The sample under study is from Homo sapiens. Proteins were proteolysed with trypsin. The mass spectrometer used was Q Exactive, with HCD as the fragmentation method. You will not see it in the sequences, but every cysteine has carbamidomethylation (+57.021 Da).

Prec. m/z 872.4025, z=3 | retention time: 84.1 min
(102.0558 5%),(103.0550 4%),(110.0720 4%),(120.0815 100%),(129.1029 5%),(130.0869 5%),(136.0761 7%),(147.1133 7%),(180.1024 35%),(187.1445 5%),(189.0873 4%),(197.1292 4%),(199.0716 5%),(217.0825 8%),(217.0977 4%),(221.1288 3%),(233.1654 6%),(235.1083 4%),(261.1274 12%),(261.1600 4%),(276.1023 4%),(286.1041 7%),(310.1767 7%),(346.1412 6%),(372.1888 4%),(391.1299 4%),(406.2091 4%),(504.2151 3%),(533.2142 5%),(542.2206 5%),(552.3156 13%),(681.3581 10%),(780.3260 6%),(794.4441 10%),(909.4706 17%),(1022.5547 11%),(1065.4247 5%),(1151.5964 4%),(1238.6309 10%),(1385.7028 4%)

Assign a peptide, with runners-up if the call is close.
IM(+15.99)QDFESDTFFSEIDLEK(+114.04)YK [secure]

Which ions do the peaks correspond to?
120.0815 immonium F | 909.4706 y6 | 552.3156 y3 | 261.1274 b2 | 1022.5547 y7 | 1238.6309 y9 | 681.3581 y4 | 794.4441 y5 | 217.0825 int. ES | 147.1133 y1 | 136.0761 immonium Y | 310.1767 y2 | 780.3260 b6 | 102.0558 immonium E | 130.0869 y1-NH3 | 1065.4247 b9-H2O | 199.0716 int. ES-H2O | 129.1029 y1-H2O | 1151.5964 y8 | 1385.7028 y10 | 235.1083 int. FS | 276.1023 int. M(+15.99)Q | 197.1292 b2-CH4SO | 391.1299 int. M(+15.99)QD | 217.0977 int. FS-H2O | 406.2091 int. K(+114.04)Y | 189.0873 int. ES-CO | 372.1888 int. EK(+114.04) | 504.2151 b4

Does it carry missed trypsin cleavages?
No site was missed.

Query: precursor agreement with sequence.
Referenced to the computed m/z of 872.4001, the error is +2.7 ppm.

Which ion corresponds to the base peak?
Assignment for m/z 120.0815: immonium F, i.e. the immonium ion of phenylalanine.